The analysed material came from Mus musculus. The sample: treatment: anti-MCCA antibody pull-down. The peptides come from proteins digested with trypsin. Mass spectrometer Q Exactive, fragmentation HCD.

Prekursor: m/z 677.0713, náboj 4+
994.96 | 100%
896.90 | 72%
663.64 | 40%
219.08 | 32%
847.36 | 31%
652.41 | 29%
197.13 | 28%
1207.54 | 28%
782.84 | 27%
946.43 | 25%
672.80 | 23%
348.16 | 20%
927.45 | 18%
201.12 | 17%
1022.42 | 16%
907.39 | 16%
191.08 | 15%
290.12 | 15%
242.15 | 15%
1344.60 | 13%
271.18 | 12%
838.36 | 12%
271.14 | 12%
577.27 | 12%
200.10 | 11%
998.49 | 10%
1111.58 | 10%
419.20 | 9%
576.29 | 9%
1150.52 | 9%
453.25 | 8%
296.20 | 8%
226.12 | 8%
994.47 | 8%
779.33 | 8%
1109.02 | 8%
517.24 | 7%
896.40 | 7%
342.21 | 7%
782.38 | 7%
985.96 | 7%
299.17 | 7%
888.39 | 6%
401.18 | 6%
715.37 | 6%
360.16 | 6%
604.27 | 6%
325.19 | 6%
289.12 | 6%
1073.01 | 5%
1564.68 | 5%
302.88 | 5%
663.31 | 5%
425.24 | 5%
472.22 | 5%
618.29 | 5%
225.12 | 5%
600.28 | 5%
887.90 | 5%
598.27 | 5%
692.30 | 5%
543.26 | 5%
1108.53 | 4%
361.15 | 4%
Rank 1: SIM[+15.9949]AAAGVPVVEGYHGKDQSDQ[+0.9840]C[+57.0215]LR - 0.95
Mods: oxidation on M3, deamidation on Q22 and carbamidomethylation on C23; Elemental formula: C113H181N33O40S2; Theoretical neutral mass: 2704.2585 Da; Error: -0.9 ppm; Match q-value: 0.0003; Protein: Methylcrotonoyl-CoA carboxylase subunit alpha, mitochondrial (Mccc1, Q99MR8); Residues: 164-188; Observed mass: 2704.256 Da; Order not shown by the fragments: S1-I2, G13-Y14, Q22-R25
What each peak is:
m/z 994.96: y17²⁺
m/z 896.90: y15²⁺
m/z 663.64: y17³⁺
m/z 219.08: internal M[+15.9949]A
m/z 847.36: y14²⁺
m/z 197.13: internal VP
m/z 1207.54: y10
m/z 782.84: y13²⁺
m/z 946.43: y16²⁺
m/z 672.80: y11²⁺
m/z 348.16: b3
m/z 201.12: b2
m/z 1022.42: y8
m/z 907.39: y7
m/z 191.08: internal M[+15.9949]A-CO
m/z 290.12: internal M[+15.9949]AA
m/z 1344.60: y11
m/z 271.18: y2-NH3
m/z 838.36: y14-H2O²⁺
m/z 271.14: internal AAAG
m/z 577.27: y4
m/z 200.10: internal AAG
m/z 998.49: b20-H2O²⁺
m/z 419.20: b4
m/z 1150.52: y9
m/z 296.20: internal VPV
m/z 779.33: y6
m/z 1109.02: y20²⁺ M+1
m/z 985.96: y17-H2O²⁺
m/z 299.17: internal AAGV
m/z 888.39: y15-NH3²⁺
m/z 401.18: b4-H2O
m/z 604.27: y10²⁺
m/z 325.19: internal AGVP
m/z 1073.01: y19²⁺
m/z 1564.68: y13
m/z 425.24: internal PVVE
m/z 472.22: b5-H2O
m/z 618.29: b7
m/z 600.28: b7-H2O
m/z 887.90: y15-H2O²⁺
m/z 598.27: y15³⁺
m/z 692.30: y5
m/z 543.26: b6-H2O
m/z 1108.53: y20²⁺
m/z 361.15: internal M[+15.9949]AAA